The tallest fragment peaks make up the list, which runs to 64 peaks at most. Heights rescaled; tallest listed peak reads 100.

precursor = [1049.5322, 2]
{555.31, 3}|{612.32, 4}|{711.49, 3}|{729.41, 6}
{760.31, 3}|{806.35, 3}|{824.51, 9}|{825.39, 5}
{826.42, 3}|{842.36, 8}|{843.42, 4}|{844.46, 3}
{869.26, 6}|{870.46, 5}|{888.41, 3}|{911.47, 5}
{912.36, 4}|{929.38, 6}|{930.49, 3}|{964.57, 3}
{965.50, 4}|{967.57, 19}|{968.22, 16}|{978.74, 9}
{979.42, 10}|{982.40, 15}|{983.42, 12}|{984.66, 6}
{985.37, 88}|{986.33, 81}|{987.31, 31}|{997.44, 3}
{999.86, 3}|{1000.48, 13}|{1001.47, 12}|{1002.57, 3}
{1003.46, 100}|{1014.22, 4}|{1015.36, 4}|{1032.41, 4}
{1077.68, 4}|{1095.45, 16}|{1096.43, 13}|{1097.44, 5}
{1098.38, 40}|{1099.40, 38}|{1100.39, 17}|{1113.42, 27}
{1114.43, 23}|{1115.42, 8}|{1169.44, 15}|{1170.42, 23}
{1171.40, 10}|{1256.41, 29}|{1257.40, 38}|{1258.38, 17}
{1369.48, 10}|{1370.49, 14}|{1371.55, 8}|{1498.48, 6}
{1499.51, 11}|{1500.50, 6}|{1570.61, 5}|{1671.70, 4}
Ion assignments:
760.31: y6
888.41: y7 +Q
985.37: y8 +P
1098.38: y9 +L
1169.44: y10 +A
1256.41: y11 +S
1369.48: y12 +I
1498.48: y13 +E
964.57: y18^2
729.41: b8
842.36: b9 +I
929.38: b10 +S
1000.48: b11 +A
1113.42: b12 +L
968.22: y8-17
824.51: b9-18
911.47: b10-18
982.40: b11-18
1095.45: b12-18
1570.61: b16-18
825.39: b9-18 M+1
843.42: b9 M+1
912.36: b10-18 M+1
930.49: b10 M+1
1096.43: b12-18 M+1
1114.43: b12 M+1
Top hit: LGVSATAEISALPQC[Methylthio]TYSLK (confidence 0.90)
Molecular formula: C91H152N22O30S2; Matched intensity: 41%; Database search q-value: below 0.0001

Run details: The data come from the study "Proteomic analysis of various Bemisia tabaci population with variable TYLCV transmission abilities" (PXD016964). Organism of origin: Bemisia tabaci. Conditions of this sample: material: whole adult insects; medium: cotton seedlings. Protease for the digest: trypsin. Which instrument? LTQ Orbitrap Velos. Expect fragment mass errors of up to 0.5 m/z.